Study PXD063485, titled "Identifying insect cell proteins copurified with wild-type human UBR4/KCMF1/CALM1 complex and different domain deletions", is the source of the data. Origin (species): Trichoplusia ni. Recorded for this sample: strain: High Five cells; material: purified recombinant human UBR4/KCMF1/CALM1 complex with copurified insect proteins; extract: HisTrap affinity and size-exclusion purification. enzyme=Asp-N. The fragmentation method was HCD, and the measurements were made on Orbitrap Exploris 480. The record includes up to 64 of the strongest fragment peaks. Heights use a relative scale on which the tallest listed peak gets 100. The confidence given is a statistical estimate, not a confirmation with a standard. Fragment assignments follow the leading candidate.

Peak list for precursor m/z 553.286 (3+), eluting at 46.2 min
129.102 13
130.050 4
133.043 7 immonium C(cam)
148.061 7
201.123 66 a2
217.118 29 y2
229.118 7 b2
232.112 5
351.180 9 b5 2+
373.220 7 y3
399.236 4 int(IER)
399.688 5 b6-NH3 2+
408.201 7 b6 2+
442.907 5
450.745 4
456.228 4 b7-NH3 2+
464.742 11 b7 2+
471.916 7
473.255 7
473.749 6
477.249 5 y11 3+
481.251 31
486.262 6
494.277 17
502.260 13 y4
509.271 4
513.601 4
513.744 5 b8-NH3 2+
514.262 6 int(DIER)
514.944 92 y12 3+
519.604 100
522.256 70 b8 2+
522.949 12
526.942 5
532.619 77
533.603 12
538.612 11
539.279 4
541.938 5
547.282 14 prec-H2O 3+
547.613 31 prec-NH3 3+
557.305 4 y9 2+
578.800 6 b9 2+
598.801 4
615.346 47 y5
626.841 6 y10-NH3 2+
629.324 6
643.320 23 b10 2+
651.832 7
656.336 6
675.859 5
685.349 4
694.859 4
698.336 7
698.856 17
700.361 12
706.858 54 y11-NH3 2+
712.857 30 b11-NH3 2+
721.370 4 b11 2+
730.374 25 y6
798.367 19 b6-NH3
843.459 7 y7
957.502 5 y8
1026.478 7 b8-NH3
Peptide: DIC(cam)RRNLDIERPT
Probability: 0.99
Could also be: n/a
Modified residues: carbamidomethylation on C3
Monoisotopic mass: 1656.8366 Da
Explained intensity: 60%
Backbone bonds with an ion: 10 of 12
Precursor neutral mass: 1656.836 Da
Cleavage: one end was not made by the enzyme
Stretches of unproven order: C3-R4, P12-T13